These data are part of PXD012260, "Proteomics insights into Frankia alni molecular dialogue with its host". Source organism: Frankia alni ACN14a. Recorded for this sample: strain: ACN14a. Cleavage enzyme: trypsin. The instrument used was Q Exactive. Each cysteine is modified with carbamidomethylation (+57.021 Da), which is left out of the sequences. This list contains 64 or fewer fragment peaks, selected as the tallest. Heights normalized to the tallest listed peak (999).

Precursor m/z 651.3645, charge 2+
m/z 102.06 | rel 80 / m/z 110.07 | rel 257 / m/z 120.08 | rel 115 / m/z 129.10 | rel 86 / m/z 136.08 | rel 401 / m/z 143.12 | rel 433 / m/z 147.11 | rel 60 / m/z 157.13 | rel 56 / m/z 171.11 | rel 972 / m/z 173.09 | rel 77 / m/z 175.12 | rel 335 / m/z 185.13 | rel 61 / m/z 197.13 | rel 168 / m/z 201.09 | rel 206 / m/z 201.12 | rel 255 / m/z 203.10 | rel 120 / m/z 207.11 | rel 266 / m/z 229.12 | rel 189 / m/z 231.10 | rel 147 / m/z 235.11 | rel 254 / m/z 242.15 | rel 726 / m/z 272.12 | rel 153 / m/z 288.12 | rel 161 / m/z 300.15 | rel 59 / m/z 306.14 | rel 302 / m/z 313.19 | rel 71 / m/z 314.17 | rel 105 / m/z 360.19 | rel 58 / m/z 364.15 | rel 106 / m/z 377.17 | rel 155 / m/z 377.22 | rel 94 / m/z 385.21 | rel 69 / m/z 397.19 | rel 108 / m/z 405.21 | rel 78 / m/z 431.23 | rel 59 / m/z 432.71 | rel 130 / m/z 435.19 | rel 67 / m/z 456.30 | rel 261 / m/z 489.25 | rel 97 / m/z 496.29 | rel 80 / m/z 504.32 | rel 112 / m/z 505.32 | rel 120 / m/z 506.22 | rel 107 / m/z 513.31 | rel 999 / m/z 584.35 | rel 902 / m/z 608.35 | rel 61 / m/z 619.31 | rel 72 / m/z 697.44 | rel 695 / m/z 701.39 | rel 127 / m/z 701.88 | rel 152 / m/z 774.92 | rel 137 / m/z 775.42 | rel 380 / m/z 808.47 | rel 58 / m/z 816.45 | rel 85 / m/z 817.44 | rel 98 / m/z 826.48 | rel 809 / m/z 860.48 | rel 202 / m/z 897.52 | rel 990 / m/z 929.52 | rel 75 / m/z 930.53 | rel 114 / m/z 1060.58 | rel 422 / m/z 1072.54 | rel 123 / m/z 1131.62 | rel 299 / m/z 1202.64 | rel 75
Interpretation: VAAYAELAGPALR (0.99)
Monoisotopic mass: 1300.7139 Da | Error: +0.4 ppm | Intensity explained: 69% | Cleavages seen: 9 of 12 | Source protein: DUF1330 domain-containing protein (FRAAL1385, Q0RQX9) | Residues: 18-30 | Protein's organism: Frankia alni | Observed mass: 1300.714 Da
Peak assignments:
ion	m/z
y5	513.31
y9	897.52
b2	171.11
y6	584.35
y8	826.48
b3	242.15
y7	697.44
a2	143.12
y10	1060.58
imm Y	136.08
y1	175.12
AAY internal	306.14
y11	1131.62
AY-28 internal	207.11
y4	456.30
AY internal	235.11
AE internal	201.09
YAE internal	364.15
AEL internal	314.17
a4	377.22
y5-17	496.29
imm E	102.06
b4	405.21
AE-28 internal	173.09
AELA internal	385.21
AYAE internal	435.19
LA internal	185.13
y8-18	808.47
LA-28 internal	157.13